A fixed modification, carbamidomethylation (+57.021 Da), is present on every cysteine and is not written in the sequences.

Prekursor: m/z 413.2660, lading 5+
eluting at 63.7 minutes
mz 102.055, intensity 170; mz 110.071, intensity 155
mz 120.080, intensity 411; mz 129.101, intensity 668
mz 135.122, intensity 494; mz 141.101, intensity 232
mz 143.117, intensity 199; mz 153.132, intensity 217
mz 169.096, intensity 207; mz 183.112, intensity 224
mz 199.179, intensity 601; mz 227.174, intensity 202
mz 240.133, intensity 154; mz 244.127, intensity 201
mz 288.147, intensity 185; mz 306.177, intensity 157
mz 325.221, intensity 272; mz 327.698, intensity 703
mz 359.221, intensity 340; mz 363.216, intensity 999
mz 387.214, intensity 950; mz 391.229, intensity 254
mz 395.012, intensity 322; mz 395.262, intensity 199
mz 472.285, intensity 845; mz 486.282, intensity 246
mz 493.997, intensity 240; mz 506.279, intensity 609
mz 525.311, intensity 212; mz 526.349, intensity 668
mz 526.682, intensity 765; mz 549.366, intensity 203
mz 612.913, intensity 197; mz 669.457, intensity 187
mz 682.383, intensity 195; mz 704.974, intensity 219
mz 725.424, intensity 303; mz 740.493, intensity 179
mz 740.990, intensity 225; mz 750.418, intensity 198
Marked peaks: 129.101 = y1-H2O, 240.133 = int PAA, 288.147 = b2, 359.221 = a3, 387.214 = b3, 486.282 = b4, 493.997 = y13+++, 526.349 = y14+++, 526.682 = y14+++ isotope, 612.913 = y10++, 669.457 = y11++, 704.974 = y12++, 740.493 = y13++, 740.990 = y13++ isotope
Best match: RMVVPAALKVVRLKPTRK - high
PTMs: none | Bond coverage: 7 of 17 | Observed mass: 2061.294 Da | Stretches of unproven order: R1-M2, K9-K18

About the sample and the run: The biological source of the sample is Homo sapiens. Q-Exactive Plus LC-MS/MS proteomics of cell lysate; S1-S4 are fractions or sample sets, with 'Neg' and 'Pos' probably denoting set labels. The proteins were cleaved with trypsin. The method of fragmentation was HCD.